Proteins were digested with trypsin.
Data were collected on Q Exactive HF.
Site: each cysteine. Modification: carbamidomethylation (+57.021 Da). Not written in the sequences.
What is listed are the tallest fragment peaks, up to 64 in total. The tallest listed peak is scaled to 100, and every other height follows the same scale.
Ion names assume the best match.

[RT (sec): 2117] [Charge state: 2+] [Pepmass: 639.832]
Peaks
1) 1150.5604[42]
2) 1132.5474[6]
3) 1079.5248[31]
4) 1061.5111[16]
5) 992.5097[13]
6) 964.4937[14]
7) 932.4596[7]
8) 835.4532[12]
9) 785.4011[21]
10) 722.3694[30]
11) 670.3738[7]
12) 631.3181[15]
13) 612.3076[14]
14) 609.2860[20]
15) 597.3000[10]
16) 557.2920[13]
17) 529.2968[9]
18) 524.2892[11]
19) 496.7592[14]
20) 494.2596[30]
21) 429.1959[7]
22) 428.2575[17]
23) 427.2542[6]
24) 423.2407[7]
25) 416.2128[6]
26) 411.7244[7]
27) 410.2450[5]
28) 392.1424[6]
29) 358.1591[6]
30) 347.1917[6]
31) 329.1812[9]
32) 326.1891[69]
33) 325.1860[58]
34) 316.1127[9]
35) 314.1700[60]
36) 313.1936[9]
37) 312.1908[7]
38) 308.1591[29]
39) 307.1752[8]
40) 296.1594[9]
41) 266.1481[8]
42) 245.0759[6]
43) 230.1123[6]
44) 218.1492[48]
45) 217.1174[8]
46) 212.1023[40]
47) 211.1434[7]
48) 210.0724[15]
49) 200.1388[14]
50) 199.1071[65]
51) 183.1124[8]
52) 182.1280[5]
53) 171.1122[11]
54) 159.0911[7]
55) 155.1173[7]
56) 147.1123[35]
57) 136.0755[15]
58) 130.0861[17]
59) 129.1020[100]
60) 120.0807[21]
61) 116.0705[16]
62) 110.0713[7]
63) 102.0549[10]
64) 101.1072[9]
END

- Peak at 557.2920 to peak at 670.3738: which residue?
  A difference of 113.0818 is observed; it matches leucine or isoleucine (L/I), residue mass 113.0841.

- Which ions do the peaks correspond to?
  147.1123 [y1], 218.1492 [y2], 347.1917 [y3], 494.2596 [y4], 609.2860 [y5], 722.3694 [y6], 835.4532 [y7], 964.4937 [y8], 1079.5248 [y9], 1150.5604 [y10], 200.1388 [b2], 557.2920 [b5], 670.3738 [b6], 785.4011 [b7], 1061.5111 [b9], 1132.5474 [b10], 129.1020 [y1-H2O], 130.0861 [y1-NH3], 329.1812 [y3-H2O], 182.1280 [b2-H2O], 183.1124 [b2-NH3], 101.1072 [a1], 529.2968 [a5], 631.3181 [prec-NH3++], 316.1127 [int. ADE], 358.1591 [int. DEI], 392.1424 [int. DFE], 429.1959 [int. ADEI], 102.0549 [Imm-E], 120.0807 [Imm-F]

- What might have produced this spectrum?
  KADEIIDFEAK
ID confidence: secure
Could also be: -

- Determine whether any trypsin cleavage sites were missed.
  Number missed: 1, directly after K1.

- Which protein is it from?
  Endothelin-converting enzyme 1-like (LOC116300271, A0A6P8IE76, Actinia tenebrosa), residues 281 to 291.

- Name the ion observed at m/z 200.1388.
  The signal at m/z 200.1388 is annotated b2: the first 2 residues (KA), charge 1+.